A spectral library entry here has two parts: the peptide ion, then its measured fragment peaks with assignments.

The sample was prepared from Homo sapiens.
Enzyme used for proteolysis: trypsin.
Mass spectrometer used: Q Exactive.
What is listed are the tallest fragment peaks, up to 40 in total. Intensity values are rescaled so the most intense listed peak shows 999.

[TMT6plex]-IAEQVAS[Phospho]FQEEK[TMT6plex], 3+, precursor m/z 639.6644
110.071 54
120.080 259 immonium F
144.080 76
172.075 143
173.149 53
186.152 46
189.101 114
195.076 45
217.096 203
230.170 610 cleaved tag
240.097 46 internal-EQ-H2O
241.081 47
248.180 80
258.108 47 internal-EQ
260.138 287
315.259 133 a1
343.253 230 b1
372.707 60 y4-H2O^2
376.274 546 y1
378.702 47
414.290 276 b2
473.328 53
487.306 99 y2-H2O
505.317 343 y2
515.299 114
515.339 90 a3
543.332 708 b3
560.359 254
616.347 92 y3-H2O
634.359 420 y3
643.395 191 a4
671.390 999 b4
725.437 51
742.466 98 a5
744.406 55 y4-H2O
745.390 194 y4-NH3
762.416 148 y4
770.458 307 b5
910.517 127 b7-H3PO4
1049.547 65 y7-H3PO4
Chance of being right: 99%

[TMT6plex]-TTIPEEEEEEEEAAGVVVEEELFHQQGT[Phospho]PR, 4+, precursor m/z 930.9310
110.071 68 immonium H
171.149 86
175.119 133 y1
227.102 150 internal-PE
231.097 146 internal-EE-CO
241.082 488 internal-EE-H2O
256.165 114 internal-GVV
259.092 549 internal-EE
272.171 749 y2
331.217 124 b1
352.114 172
356.145 165 internal-PEE
370.124 121 internal-EEE-H2O
382.210 74
388.135 111 internal-EEE
388.239 86
404.270 76 a2
414.253 119 b2-H2O
432.265 439 b2
440.177 67
473.329 70
485.189 134 internal-PEEE
501.322 122
517.354 235 a3
527.339 129 b3-H2O
540.292 87 y5-H3PO4
545.349 999 b3
614.230 110 internal-PEEEE
668.348 88 y6-H3PO4
771.444 320 b5
805.408 118 y7-H3PO4
900.484 262 b6
1029.527 175 b7
1065.558 102 y9-H3PO4
1158.572 71 b8
1323.641 68 y11-H3PO4
1452.686 77 y12-H3PO4
1552.770 83
2520.133 77
2996.896 72
Chance of being right: 99%